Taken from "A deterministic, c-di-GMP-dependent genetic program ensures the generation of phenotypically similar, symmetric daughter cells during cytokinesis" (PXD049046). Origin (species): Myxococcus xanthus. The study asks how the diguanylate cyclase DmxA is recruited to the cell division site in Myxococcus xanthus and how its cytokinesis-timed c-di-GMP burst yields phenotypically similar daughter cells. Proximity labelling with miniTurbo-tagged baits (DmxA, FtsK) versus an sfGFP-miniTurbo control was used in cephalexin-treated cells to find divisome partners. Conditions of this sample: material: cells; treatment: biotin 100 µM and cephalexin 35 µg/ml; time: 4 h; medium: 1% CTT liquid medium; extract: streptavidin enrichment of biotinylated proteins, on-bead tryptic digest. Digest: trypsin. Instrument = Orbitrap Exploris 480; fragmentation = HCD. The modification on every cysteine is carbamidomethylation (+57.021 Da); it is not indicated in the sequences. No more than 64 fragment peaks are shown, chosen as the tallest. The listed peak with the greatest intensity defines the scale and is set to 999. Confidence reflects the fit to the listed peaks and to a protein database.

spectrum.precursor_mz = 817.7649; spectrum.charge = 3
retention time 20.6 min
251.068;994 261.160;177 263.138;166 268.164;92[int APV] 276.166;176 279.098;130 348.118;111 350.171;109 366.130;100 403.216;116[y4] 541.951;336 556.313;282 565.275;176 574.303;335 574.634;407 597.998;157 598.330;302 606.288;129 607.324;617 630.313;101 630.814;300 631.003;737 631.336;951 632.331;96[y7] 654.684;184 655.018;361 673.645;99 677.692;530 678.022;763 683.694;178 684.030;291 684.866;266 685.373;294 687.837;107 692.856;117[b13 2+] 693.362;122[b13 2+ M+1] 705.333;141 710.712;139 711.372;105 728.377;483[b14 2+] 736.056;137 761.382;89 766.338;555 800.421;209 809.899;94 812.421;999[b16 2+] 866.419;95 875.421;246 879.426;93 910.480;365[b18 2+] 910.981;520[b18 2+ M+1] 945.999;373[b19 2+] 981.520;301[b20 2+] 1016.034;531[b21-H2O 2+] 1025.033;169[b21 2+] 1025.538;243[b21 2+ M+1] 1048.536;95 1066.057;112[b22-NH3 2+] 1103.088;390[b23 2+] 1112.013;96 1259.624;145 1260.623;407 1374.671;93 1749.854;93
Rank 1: RGQGPETTIVHHAAPAPVAASVGVE [85%]
Precursor error: +2.5 ppm
From protein: Biotin carboxyl carrier protein of acetyl-CoA carboxylase (accB, A0A7Y4IGU8)
Species: Myxococcus xanthus
Peptide ends: one end was not made by the enzyme
Order not fixed by the main ion series: R1-A13, P15-A16, P17-V18, V22-G23, V24-E25